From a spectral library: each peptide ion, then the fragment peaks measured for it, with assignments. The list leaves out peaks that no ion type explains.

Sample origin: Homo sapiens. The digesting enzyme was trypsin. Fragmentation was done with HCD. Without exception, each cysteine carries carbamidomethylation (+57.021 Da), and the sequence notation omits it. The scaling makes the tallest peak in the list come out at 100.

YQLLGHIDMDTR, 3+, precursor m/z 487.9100
[110.072 17] "imm. H"
[136.076 100] "imm. Y"
[143.119 4] "int(LG-CO)"
[158.093 3] "y1-NH3"
[167.093 5] "int(GH-CO)"
[171.113 2] "int(LG)"
[175.119 15] "y1"
[195.088 9] "int(GH)"
[199.181 6] "int(LL-CO)"
[201.124 13] "int(ID-CO)"
[214.155 4] "int(QL-CO)"
[223.155 2] "int(HI-CO)"
[227.176 2] "int(LL)"
[229.119 6] "int(ID)"
[242.151 4] "int(QL)"
[251.152 2] "int(HI)"
[275.104 7] "b2-NH3"
[276.167 58] "y2"
[292.130 15] "b2"
[308.172 8] "int(LGH)"
[391.194 1] "y3"
[421.255 4] "int(LLGH)"
[522.237 9] "y4"
[637.263 14] "y5"
[750.344 14] "y6"
[887.415 2] "y7"
[944.423 6] "y8"
[1057.523 2] "y9"
How sure: 0.99

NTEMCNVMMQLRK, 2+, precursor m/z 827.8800
[129.103 51] "y1-H2O"
[133.043 5] "imm. C(cam)"
[147.113 14] "y1"
[188.103 13] "a2"
[198.088 16] "b2-H2O"
[216.098 100] "b2"
[242.150 12] "int(QL)"
[327.129 11] "b3-H2O"
[345.140 16] "b3"
[476.185 9] "b4"
[544.357 14] "y4"
[675.398 47] "y5"
[806.438 75] "y6"
[905.517 16] "y7"
[1019.558 18] "y8"
[1179.578 75] "y9"
[1310.630 39] "y10"
[1422.663 14] "y11-NH3"
How sure: 0.99